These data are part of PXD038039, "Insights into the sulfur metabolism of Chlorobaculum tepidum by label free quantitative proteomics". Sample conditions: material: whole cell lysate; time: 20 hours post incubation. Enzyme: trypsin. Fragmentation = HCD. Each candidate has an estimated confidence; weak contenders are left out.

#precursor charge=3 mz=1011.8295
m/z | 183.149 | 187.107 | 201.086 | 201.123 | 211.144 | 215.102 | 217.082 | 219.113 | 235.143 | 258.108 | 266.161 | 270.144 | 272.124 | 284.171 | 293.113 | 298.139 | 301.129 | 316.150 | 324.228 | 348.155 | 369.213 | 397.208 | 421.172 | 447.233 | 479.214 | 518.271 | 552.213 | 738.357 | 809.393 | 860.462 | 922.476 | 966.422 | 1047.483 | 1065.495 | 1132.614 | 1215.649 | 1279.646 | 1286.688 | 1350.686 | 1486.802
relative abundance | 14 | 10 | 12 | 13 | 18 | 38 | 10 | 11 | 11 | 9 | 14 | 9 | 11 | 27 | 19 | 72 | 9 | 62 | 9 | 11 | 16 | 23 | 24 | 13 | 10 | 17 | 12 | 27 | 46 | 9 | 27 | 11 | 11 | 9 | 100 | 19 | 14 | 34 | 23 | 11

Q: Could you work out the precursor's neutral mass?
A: The calculation (m/z − 1.00728) × 3 returns 3032.467 Da.

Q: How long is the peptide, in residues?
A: 27 amino acid residues.

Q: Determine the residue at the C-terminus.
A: Lysine, symbol K.

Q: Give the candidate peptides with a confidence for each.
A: VDTVYEQMVFAEATVAM[+15.9949]PLIAGYAYHK
How sure: secure, 99%

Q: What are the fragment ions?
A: int. PL-CO (183.149), a2 (187.107), int. AE (201.086), int. TV (201.123), int. PL (211.144), b2 (215.102), int. DT (217.082), int. FA (219.113), int. EQ (258.108), y2-H2O (266.161), int. AEA (272.124), y2 (284.171), int. YE (293.113), b3-H2O (298.139), int. YH (301.129), b3 (316.150), int. PLI (324.228), int. FAE (348.155), b4-H2O (397.208), int. YEQ (421.172), y3 (447.233), int. DTVY (479.214), y4 (518.271), int. YEQM (552.213), y6 (738.357), y7 (809.393), y8 (922.476), b8 (966.422), b9-H2O (1047.483), b9 (1065.495), y10 (1132.614), y11-CH4SO (1215.649), y11 (1279.646), y12-CH4SO (1286.688), y12 (1350.686), y14-CH4SO (1486.802)

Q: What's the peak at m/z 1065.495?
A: The signal at m/z 1065.495 is annotated b9: the first 9 residues (VDTVYEQMV), charge 1+.

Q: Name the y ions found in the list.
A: y2, y3, y4, y6, y7, y8, y10, y11 and y12.

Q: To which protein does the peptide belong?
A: Deoxyhypusine synthase-like protein (CT0011, Q8KGF7), residues 302 to 328.